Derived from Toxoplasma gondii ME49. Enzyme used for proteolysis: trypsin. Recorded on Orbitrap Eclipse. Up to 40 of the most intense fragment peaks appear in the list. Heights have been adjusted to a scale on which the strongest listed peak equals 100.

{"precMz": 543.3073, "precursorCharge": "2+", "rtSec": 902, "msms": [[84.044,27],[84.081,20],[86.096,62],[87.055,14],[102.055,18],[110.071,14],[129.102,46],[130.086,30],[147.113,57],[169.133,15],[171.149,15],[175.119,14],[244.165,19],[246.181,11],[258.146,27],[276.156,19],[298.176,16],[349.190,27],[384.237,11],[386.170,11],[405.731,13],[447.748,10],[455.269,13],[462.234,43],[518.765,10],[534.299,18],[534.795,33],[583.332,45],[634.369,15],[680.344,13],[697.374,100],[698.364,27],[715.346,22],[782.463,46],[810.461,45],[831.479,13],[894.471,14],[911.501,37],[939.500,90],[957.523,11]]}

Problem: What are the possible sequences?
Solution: RLNAQNLEK
Probability correct: 0.99

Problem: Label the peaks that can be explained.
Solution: 84.044 Imm-E-H2O | 84.081 Imm-K-NH3 | 86.096 Imm-L/I | 87.055 Imm-N | 102.055 Imm-E | 129.102 y1-H2O | 130.086 y1-NH3 | 147.113 y1 | 258.146 y2-H2O | 276.156 y2 | 349.190 b6²⁺ | 384.237 b3 | 405.731 b7²⁺ | 455.269 b4 | 534.299 prec-H2O²⁺ | 534.795 prec-NH3²⁺ | 583.332 b5 | 680.344 b6-NH3 | 697.374 b6 | 782.463 a7 | 810.461 b7 | 911.501 y8-H2O | 939.500 b8

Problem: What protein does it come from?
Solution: Uncharacterized protein (TGME49_314480, S8ER74), residues 784 to 792.

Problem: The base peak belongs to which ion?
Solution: The peak at m/z 697.374 is b6: the first 6 residues (RLNAQN), charge 1+.

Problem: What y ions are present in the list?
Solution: y1 and y2.

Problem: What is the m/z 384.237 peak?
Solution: m/z 384.237 is b3: the first 3 residues (RLN), charge 1+.